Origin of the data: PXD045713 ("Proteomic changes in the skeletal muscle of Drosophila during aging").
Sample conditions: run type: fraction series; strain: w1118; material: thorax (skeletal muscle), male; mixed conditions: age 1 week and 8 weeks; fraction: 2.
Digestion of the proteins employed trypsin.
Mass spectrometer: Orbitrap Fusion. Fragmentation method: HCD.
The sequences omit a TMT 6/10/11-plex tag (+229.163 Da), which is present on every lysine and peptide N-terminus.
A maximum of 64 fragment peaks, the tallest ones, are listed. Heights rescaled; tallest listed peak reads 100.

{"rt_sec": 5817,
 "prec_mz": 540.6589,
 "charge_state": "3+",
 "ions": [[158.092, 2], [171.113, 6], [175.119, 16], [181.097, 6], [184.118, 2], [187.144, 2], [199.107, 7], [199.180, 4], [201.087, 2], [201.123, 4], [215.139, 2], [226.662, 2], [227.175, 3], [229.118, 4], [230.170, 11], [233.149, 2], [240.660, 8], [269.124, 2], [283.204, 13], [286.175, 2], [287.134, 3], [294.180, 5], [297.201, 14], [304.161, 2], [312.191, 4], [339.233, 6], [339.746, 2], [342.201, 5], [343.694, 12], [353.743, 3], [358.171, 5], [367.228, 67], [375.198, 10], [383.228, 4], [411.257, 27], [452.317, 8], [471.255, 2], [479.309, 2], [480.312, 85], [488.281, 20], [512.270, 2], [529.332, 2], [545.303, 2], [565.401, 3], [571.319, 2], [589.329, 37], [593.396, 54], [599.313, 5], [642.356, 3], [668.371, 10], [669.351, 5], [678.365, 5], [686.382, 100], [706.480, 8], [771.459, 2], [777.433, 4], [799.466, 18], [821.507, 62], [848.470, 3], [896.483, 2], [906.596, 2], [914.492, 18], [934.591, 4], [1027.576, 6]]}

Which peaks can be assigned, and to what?
- 175.119: y1 +R
- 304.161: y2 +E
- 375.198: y3 +A
- 488.281: y4 +L
- 589.329: y5 +T
- 686.382: y6 +P
- 343.694: y6++
- 799.466: y7 +L
- 914.492: y8 +D
- 1027.576: y9 +I
- 367.228: b1 +H
- 184.118: b1++
- 480.312: b2 +I
- 240.660: b2++
- 593.396: b3 +L
- 297.201: b3++
- 706.480: b4 +I
- 353.743: b4++
- 821.507: b5 +D
- 411.257: b5++
- 934.591: b6 +L
- 158.092: y1-NH3
- 287.134: y2-NH3
- 358.171: y3-NH3
- 471.255: y4-NH3
- 571.319: y5-H2O
- 668.371: y6-H2O
- 669.351: y6-NH3
- 896.483: y8-H2O
- 339.233: a1
- 452.317: a2
- 565.401: a3
- 906.596: a6
- 171.113: internal-PT-CO
- 181.097: internal-PT-H2O
- 187.144: internal-TL-CO
- 199.107: internal-PT
- 199.180: internal-IL-CO
- 201.087: internal-AE
- 201.123: internal-ID-CO
- 215.139: internal-TL
- 227.175: internal-IL
- 229.118: internal-ID
- 286.175: internal-TLA
- 294.180: internal-LPT-H2O
- 312.191: internal-LPT
- 342.201: internal-LID
- 383.228: internal-PTLA
- 512.270: internal-PTLAE
- 230.170: cleaved tag

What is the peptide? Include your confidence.
HILIDLPTLAER, 99%

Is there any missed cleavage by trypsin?
None were missed.

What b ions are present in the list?
b1, b2, b3, b4, b5 and b6.

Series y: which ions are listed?
y1, y2, y3, y4, y5, y6, y7, y8 and y9.

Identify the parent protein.
EG:100G10.7 protein (Spg7, O76867), residues 508 to 519.